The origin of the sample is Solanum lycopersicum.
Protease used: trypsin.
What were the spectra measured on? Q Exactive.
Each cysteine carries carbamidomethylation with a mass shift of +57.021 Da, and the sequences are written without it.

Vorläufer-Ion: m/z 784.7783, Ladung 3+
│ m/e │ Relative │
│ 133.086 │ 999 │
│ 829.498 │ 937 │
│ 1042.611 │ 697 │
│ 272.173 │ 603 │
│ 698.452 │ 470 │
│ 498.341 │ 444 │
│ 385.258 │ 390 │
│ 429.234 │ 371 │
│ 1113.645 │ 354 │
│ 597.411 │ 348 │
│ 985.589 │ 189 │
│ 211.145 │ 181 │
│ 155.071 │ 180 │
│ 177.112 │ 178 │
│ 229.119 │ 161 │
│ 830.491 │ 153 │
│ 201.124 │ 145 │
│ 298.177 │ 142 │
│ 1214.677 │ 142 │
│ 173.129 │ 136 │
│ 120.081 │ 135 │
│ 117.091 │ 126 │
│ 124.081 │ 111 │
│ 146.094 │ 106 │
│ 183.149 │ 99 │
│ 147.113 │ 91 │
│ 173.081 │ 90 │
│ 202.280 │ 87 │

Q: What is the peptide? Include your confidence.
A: LDVTPLSLGLETAGGVMTVLIPR, probability 99%

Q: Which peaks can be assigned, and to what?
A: 183.15 [PL-CO internal]; 201.12 [a2]; 211.15 [PL internal]; 229.12 [b2]; 272.17 [y2]; 298.18 [VTP internal]; 385.26 [y3]; 429.23 [b4]; 498.34 [y4]; 597.41 [y5]; 698.45 [y6]; 829.50 [y7]; 985.59 [y9]; 1042.61 [y10]; 1113.65 [y11]

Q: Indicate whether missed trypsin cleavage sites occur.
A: Count: 0.

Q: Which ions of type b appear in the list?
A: b2 and b4.